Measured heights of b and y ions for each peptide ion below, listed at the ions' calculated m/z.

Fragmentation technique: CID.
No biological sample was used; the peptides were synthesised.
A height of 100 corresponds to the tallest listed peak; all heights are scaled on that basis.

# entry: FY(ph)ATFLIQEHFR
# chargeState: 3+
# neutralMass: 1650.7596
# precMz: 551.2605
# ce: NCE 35
[175.119, 7] [y1]
[230.127, 7] [y3^2]
[294.648, 4] [y4^2]
[322.187, 22] [y2]
[358.677, 11] [y5^2]
[391.105, 33] [b2]
[415.219, 32] [y6^2]
[459.246, 36] [y3]
[462.142, 12] [b3]
[471.761, 22] [y7^2]
[545.296, 29] [y8^2]
[563.190, 6] [b4]
[588.289, 56] [y4]
[595.819, 18] [y9^2]
[631.338, 49] [y10^2]
[665.797, 10] [b10^2]
[710.259, 27] [b5]
[716.347, 100] [y5]
[739.331, 5] [b11^2]
[752.853, 33] [y11^2]
[823.343, 66] [b6]
[829.432, 24] [y6]
[936.427, 9] [b7]
[942.516, 3] [y7]
[1089.584, 1] [y8]
[1193.528, 1] [b9]

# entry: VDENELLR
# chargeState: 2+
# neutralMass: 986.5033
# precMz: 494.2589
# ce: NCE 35
[175.119, 22] [y1]
[215.103, 44] [b2]
[288.203, 34] [y2]
[344.145, 12] [b3]
[387.211, 7] [y6^2]
[401.287, 37] [y3]
[444.725, 8] [y7^2]
[458.188, 10] [b4]
[530.330, 20] [y4]
[587.231, 12] [b5]
[644.373, 41] [y5]
[700.315, 9] [b6]
[773.415, 100] [y6]
[813.399, 14] [b7]
[888.442, 36] [y7]

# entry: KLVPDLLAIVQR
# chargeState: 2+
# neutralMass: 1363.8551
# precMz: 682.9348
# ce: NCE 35
[242.186, 2] [b2]
[341.255, 16] [b3]
[402.246, 3] [y3]
[512.811, 6] [y9^2]
[515.330, 3] [y4]
[553.334, 5] [b5]
[562.345, 10] [y10^2]
[586.367, 7] [y5]
[666.419, 3] [b6]
[699.451, 6] [y6]
[779.503, 3] [b7]
[812.535, 9] [y7]
[850.540, 2] [b8]
[927.562, 2] [y8]
[963.624, 2] [b9]
[1024.615, 100] [y9]
[1062.692, 1] [b10]
[1123.683, 12] [y10]
[1236.767, 9] [y11]

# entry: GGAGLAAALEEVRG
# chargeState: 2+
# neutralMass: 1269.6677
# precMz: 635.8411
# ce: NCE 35
[232.140, 15] [y2]
[243.109, 2] [b4]
[331.209, 14] [y3]
[356.193, 17] [b5]
[427.230, 21] [b6]
[458.248, 1] [y9^2]
[460.251, 31] [y4]
[498.267, 22] [b7]
[514.790, 4] [y10^2]
[543.301, 5] [y11^2]
[569.304, 28] [b8]
[578.820, 4] [y12^2]
[589.294, 72] [y5]
[598.325, 100] [b13^2]
[607.330, 12] [y13^2]
[682.388, 32] [b9]
[702.378, 54] [y6]
[773.415, 62] [y7]
[811.431, 21] [b10]
[844.452, 67] [y8]
[915.489, 65] [y9]
[940.473, 13] [b11]
[1028.573, 4] [y10]
[1039.542, 28] [b12]
[1085.595, 2] [y11]

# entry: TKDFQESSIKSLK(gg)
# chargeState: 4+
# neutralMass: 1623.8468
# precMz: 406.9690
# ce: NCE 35
[173.092, 5] [b3^2]
[187.624, 1] [y2^2]
[197.127, 1] [y4^3]
[230.150, 11] [b2]
[231.140, 3] [y3^2]
[234.822, 4] [y5^3]
[261.156, 29] [y1]
[263.832, 3] [y6^3]
[292.843, 15] [y7^3]
[295.187, 4] [y4^2]
[310.656, 58] [b5^2]
[335.857, 6] [y8^3]
[345.177, 5] [b3]
[351.729, 19] [y5^2]
[374.240, 24] [y2]
[375.177, 61] [b6^2]
[378.544, 47] [y9^3]
[395.245, 41] [y6^2]
[418.693, 13] [b7^2]
[427.566, 5] [y10^3]
[438.761, 100] [y7^2]
[455.573, 4] [b12^3]
[461.272, 15] [y3]
[462.209, 8] [b8^2]
[465.909, 25] [y11^3]
[492.245, 20] [b4]
[503.282, 52] [y8^2]
[508.607, 6] [y12^3]
[518.751, 4] [b9^2]
[567.312, 5] [y9^2]
[589.367, 13] [y4]
[620.304, 9] [b5]
[626.314, 5] [b11^2]
[682.856, 1] [b12^2]
[698.359, 2] [y11^2]
[702.451, 5] [y5]
[749.346, 4] [b6]
[789.483, 2] [y6]

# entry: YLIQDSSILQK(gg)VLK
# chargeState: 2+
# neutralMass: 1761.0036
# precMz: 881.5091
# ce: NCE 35
[260.197, 6] [y2]
[277.155, 22] [b2]
[359.265, 14] [y3]
[390.239, 13] [b3]
[478.319, 4] [y7^2]
[518.297, 9] [b4]
[521.835, 3] [y8^2]
[565.351, 5] [y9^2]
[601.403, 52] [y4]
[622.864, 5] [y10^2]
[633.324, 21] [b5]
[686.893, 23] [y11^2]
[702.380, 7] [b11^2]
[720.356, 8] [b6]
[729.462, 66] [y5]
[743.435, 76] [y12^2]
[751.914, 11] [b12^2]
[799.977, 10] [y13^2]
[807.388, 11] [b7]
[808.456, 11] [b13^2]
[842.546, 100] [y6]
[920.472, 15] [b8]
[955.630, 35] [y7]
[1033.556, 13] [b9]
[1042.662, 48] [y8]
[1129.694, 72] [y9]
[1161.615, 18] [b10]
[1244.721, 79] [y10]
[1372.779, 49] [y11]
[1403.753, 12] [b11]
[1485.864, 11] [y12]
[1502.821, 15] [b12]
[1598.948, 1] [y13]
[1615.905, 10] [b13]

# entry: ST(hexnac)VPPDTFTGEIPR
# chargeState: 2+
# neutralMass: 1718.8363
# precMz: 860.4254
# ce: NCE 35
[272.172, 1] [y2]
[385.256, 1] [y3]
[491.235, 3] [b3]
[615.312, 100] [y11^2]
[664.846, 7] [y12^2]
[819.436, 1] [y7]
[920.484, 1] [y8]
[1132.563, 3] [y10]
[1229.616, 23] [y11]

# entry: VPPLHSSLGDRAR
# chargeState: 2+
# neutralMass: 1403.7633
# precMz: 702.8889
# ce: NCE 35
[246.156, 14] [y2]
[294.181, 7] [b3]
[359.698, 5] [b7^2]
[402.257, 66] [y3]
[407.265, 7] [b4]
[431.230, 4] [y8^2]
[444.751, 10] [b9^2]
[499.760, 13] [y9^2]
[502.264, 4] [b10^2]
[517.284, 12] [y4]
[544.324, 19] [b5]
[556.302, 19] [y10^2]
[574.306, 46] [y5]
[580.315, 1] [b11^2]
[604.828, 67] [y11^2]
[615.833, 12] [b12^2]
[631.356, 12] [b6]
[653.355, 100] [y12^2]
[687.390, 18] [y6]
[718.388, 3] [b7]
[774.422, 6] [y7]
[831.472, 10] [b8]
[861.454, 11] [y8]
[888.494, 5] [b9]
[998.513, 8] [y9]
[1003.521, 66] [b10]
[1111.597, 5] [y10]
[1159.622, 5] [b11]
[1208.649, 17] [y11]
[1230.659, 11] [b12]

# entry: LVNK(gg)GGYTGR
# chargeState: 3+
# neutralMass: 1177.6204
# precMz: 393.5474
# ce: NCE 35
[167.098, 1] [y3^2]
[213.160, 15] [b2]
[232.140, 6] [y2]
[248.629, 6] [y4^2]
[277.140, 2] [y5^2]
[285.174, 6] [b4^2]
[305.651, 12] [y6^2]
[327.203, 3] [b3]
[333.188, 24] [y3]
[342.195, 3] [b6^2]
[423.727, 5] [b7^2]
[426.720, 9] [y7^2]
[483.741, 100] [y8^2]
[496.251, 8] [y4]
[533.275, 24] [y9^2]
[553.273, 7] [y5]
[569.341, 1] [b4]
[610.294, 10] [y6]
[626.362, 2] [b5]
[683.383, 2] [b6]

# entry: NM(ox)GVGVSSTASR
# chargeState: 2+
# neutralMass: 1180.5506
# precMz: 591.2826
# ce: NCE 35
[262.086, 23] [b2]
[319.107, 11] [b3]
[333.188, 3] [y3]
[418.175, 32] [b4]
[434.236, 5] [y4]
[475.197, 5] [b5]
[521.268, 11] [y5]
[534.261, 6] [y11^2]
[574.265, 19] [b6]
[608.300, 54] [y6]
[661.297, 3] [b7]
[707.368, 10] [y7]
[764.390, 100] [y8]
[863.458, 7] [y9]
[920.414, 45] [b10]

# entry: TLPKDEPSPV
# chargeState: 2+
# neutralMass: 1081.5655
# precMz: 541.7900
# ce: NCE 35
[215.139, 30] [y2]
[399.224, 2] [y4]
[434.724, 100] [y8^2]
[483.251, 2] [b9^2]
[684.356, 2] [b6]
[868.441, 89] [y8]

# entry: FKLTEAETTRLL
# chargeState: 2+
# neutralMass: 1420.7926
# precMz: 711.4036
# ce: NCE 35
[245.186, 3] [y2]
[276.171, 20] [b2]
[389.255, 17] [b3]
[401.287, 7] [y3]
[402.235, 1] [y7^2]
[410.216, 2] [b7^2]
[460.740, 2] [b8^2]
[466.756, 2] [y8^2]
[490.302, 8] [b4]
[502.335, 10] [y4]
[511.264, 2] [b9^2]
[517.280, 3] [y9^2]
[573.822, 5] [y10^2]
[589.314, 65] [b10^2]
[603.382, 26] [y5]
[619.345, 24] [b5]
[637.869, 53] [y11^2]
[645.856, 77] [b11^2]
[690.382, 14] [b6]
[732.425, 27] [y6]
[803.462, 52] [y7]
[819.425, 13] [b7]
[920.472, 6] [b8]
[932.505, 34] [y8]
[1021.520, 3] [b9]
[1033.552, 68] [y9]
[1146.636, 100] [y10]
[1177.621, 6] [b10]
[1274.731, 1] [y11]

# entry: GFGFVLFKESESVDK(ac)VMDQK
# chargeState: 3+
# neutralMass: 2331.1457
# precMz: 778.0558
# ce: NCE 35
[261.123, 4] [y4^2]
[262.119, 4] [b3]
[275.171, 13] [y2]
[310.657, 4] [y5^2]
[390.198, 53] [y3]
[395.710, 8] [y6^2]
[409.187, 6] [b4]
[448.755, 1] [b8^2]
[453.223, 7] [y7^2]
[502.758, 10] [y8^2]
[508.255, 15] [b5]
[513.276, 4] [b9^2]
[521.239, 48] [y4]
[546.274, 9] [y9^2]
[556.792, 8] [b10^2]
[610.795, 7] [y10^2]
[620.307, 47] [y5]
[621.340, 30] [b6]
[654.311, 9] [y11^2]
[664.830, 24] [b12^2]
[714.364, 43] [b13^2]
[718.832, 10] [y12^2]
[768.408, 70] [b7]
[771.877, 2] [b14^2]
[790.413, 12] [y6]
[856.414, 66] [y14^2]
[896.503, 11] [b8]
[905.440, 59] [y7]
[906.464, 90] [b16^2]
[912.956, 30] [y15^2]
[962.490, 47] [y16^2]
[971.985, 100] [b17^2]
[1004.508, 10] [y8]
[1025.546, 9] [b9]
[1029.498, 44] [b18^2]
[1036.024, 12] [y17^2]
[1064.535, 45] [y18^2]
[1091.540, 13] [y9]
[1093.527, 71] [b19^2]
[1112.578, 4] [b10]
[1138.069, 2] [y19^2]
[1220.583, 2] [y10]
[1241.620, 13] [b11]
[1307.615, 2] [y11]
[1328.652, 6] [b12]
[1427.721, 8] [b13]
[1436.657, 1] [y12]
[1542.747, 2] [b14]